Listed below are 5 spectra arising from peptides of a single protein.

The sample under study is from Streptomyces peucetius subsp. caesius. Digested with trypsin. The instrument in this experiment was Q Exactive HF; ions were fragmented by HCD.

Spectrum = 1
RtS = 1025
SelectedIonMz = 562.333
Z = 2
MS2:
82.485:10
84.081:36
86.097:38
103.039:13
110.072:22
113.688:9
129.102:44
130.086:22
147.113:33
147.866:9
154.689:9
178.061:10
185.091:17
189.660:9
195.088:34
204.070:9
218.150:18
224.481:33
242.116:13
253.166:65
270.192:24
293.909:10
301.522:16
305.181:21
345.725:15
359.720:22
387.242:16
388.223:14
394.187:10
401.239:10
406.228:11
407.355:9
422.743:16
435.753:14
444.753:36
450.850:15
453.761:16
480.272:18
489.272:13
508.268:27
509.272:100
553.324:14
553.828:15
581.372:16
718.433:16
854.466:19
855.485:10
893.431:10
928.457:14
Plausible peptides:
1. LRPITHTSAK, 99%
Marked peaks:
84.08,immonium K-NH3
86.10,immonium L/I
110.07,immonium H
129.10,y1-H2O
130.09,y1-NH3
147.11,y1
218.15,y2
253.17,b2-NH3
270.19,b2
305.18,y3
359.72,b6^2
388.22,y4-H2O
401.24,b7-H2O^2
406.23,y4
444.75,b8-H2O^2
453.76,b8^2
480.27,b9-H2O^2
489.27,b9^2
553.32,parent-H2O^2
553.83,parent-NH3^2
581.37,b5
718.43,b6
854.47,y8

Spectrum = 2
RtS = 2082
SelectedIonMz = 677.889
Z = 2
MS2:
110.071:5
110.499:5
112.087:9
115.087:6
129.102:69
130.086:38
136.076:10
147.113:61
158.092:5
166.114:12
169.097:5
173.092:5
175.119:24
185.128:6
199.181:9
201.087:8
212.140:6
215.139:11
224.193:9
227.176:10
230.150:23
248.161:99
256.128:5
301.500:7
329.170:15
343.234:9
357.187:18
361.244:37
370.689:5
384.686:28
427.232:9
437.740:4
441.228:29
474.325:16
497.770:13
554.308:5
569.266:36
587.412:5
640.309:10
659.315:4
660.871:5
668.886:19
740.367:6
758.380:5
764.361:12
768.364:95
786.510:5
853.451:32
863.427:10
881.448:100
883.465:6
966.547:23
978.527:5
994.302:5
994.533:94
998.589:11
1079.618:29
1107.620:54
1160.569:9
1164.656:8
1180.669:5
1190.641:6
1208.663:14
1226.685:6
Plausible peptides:
1. AERPDAQILLTK, 99%
Marked peaks:
112.09,immonium R-NH3
129.10,y1-H2O
130.09,y1-NH3
147.11,y1
173.09,a2
199.18,internal-IL-CO
201.09,b2
215.14,internal-LT
227.18,internal-IL
230.15,y2-H2O
248.16,y2
343.23,y3-H2O
357.19,b3
361.24,y3
384.69,b7^2
441.23,b8^2
474.33,y4
497.77,b9^2
554.31,b10^2
569.27,b5
587.41,y5
640.31,b6
668.89,parent-H2O^2
740.37,a7
768.36,b7
786.51,y7
853.45,a8
881.45,b8
994.53,b9
998.59,y9
1079.62,a10
1107.62,b10
1180.67,a11
1208.66,b11

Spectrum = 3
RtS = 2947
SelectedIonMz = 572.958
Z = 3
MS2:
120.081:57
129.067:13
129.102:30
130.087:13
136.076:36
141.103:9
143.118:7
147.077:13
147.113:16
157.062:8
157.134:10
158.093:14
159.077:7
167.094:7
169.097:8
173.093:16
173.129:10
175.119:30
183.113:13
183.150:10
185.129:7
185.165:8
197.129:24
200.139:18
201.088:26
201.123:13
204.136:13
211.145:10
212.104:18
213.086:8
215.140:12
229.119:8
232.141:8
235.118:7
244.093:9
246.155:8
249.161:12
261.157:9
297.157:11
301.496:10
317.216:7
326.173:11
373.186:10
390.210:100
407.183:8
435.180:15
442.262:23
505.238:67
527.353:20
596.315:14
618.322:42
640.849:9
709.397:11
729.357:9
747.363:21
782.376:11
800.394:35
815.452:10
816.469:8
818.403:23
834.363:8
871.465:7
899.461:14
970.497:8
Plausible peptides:
1. VPNPTSFGVAELDGTGR, 99%
Marked peaks:
120.08,immonium F
158.09,y1-NH3
159.08,internal-GT
173.09,internal-AE-CO
175.12,y1
197.13,b2
201.09,internal-AE
201.12,internal-LD-CO
212.10,internal-PN
229.12,internal-LD
232.14,y2
373.19,y4-NH3
390.21,y4
505.24,y5
618.32,y6
729.36,y7-H2O
747.36,y7
800.39,b8
818.40,y8
871.47,a9
899.46,b9
970.50,b10

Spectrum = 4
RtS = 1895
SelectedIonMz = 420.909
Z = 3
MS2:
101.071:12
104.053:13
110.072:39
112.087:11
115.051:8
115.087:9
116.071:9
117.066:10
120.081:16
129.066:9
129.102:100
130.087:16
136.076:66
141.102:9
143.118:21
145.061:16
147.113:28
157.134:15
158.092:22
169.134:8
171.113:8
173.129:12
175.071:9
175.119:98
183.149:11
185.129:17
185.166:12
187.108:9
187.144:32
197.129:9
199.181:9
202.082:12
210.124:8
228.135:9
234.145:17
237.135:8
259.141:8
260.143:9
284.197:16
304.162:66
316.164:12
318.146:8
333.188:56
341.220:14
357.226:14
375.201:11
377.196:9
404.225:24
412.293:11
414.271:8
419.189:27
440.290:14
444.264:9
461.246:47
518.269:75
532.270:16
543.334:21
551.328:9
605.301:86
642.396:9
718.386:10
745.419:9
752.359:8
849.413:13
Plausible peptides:
1. MKALVLSGGAGTR, 98%
Marked peaks:
104.05,immonium M
112.09,immonium R-NH3
158.09,y1-NH3
175.12,y1
202.08,internal-SGG
259.14,y2-NH3
260.14,b2
284.20,internal-ALV
316.16,y3-NH3
333.19,y3
404.23,y4
412.29,internal-KALV
444.26,b4
461.25,y5
518.27,y6
543.33,b5
605.30,y7
718.39,y8

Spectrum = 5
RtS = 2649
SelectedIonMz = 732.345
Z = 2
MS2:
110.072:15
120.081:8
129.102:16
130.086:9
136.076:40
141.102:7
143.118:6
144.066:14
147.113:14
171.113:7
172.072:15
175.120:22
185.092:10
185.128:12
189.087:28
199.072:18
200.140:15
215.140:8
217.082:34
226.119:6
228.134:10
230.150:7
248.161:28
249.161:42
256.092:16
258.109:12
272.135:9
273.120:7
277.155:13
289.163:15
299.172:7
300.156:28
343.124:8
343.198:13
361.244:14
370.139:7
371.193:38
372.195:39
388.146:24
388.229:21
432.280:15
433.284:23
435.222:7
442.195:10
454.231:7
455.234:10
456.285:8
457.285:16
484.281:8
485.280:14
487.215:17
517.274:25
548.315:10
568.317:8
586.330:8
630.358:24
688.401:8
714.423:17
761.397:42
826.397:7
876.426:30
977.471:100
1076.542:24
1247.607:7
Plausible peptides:
1. DTGNVTDMLEVNR, 99%
Marked peaks:
172.07,internal-GN
175.12,y1
189.09,a2
199.07,b2-H2O
217.08,b2
256.09,b3-H2O
272.14,y2-NH3
273.12,internal-TGN
289.16,y2
370.14,b4-H2O
372.20,y6-H2O^2
388.15,b4
388.23,y3
487.22,b5
517.27,y4
630.36,y5
761.40,y6
876.43,y7
977.47,y8
1076.54,y9
1247.61,y11

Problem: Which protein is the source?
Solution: Glucose-1-phosphate thymidylyltransferase (OGH68_11775, A0ABY6I525).

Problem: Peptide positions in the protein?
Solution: MKALVLSGGAGTR (1-13), LRPITHTSAK (14-23), AERPDAQILLTK (123-134), VPNPTSFGVAELDGTGR (135-151), DTGNVTDMLEVNR (220-232).

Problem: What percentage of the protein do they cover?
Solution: Sequence coverage: 65/355 residues, 18%.